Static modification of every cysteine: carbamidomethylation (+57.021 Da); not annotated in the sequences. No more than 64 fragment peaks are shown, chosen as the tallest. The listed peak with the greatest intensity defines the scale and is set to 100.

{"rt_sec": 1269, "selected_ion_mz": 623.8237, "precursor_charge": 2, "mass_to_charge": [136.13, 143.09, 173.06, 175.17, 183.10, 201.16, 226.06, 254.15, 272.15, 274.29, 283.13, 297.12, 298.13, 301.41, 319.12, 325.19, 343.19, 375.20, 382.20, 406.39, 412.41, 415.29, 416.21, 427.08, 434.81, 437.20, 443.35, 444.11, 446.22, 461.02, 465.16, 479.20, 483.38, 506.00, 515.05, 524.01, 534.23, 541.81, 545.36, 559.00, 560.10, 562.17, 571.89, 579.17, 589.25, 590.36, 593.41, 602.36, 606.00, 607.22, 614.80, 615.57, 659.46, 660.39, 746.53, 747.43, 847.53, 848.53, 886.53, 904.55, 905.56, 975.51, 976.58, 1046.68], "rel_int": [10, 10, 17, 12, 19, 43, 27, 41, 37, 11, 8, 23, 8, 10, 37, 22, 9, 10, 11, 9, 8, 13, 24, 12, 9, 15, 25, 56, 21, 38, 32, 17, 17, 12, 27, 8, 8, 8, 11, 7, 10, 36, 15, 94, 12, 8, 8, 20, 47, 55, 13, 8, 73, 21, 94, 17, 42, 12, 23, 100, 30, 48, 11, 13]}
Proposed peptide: EAAAGTSGGVATVR
Chance of being right: 99%
Chemical formula: C50H87N17O20
Calculated monoisotopic mass: 1245.6313 Da
Precursor error: +1.2 ppm
Intensity explained: 52%
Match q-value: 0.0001
Precursor neutral mass: 1245.633 Da
Order not fixed by the main ion series: E1-A2
Peak assignments: 173.06 a2, 175.17 y1, 183.10 b2-18, 201.16 b2, 254.15 b3-18, 272.15 b3, 274.29 y2, 325.19 b4-18, 343.19 b4, 375.20 y3, 382.20 b5-18, 446.22 y4, 483.38 b6-18, 524.01 y12(2+), 545.36 y5, 602.36 y6, 614.80 prec-18(2+), 659.46 y7, 660.39 y7 isotope, 746.53 y8, 747.43 y8 isotope, 847.53 y9, 848.53 y9 isotope, 886.53 y10-18, 904.55 y10, 905.56 y10 isotope, 975.51 y11, 976.58 y11 isotope, 1046.68 y12

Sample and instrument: The sample analysed here came from Methylorubrum extorquens PA1. Conditions of this sample: strain: PA1; material: bacterial cells. Digest: trypsin. The mass spectrometer used was Orbitrap Fusion, with HCD as the fragmentation method. Fragment m/z values are accurate only to about 0.5.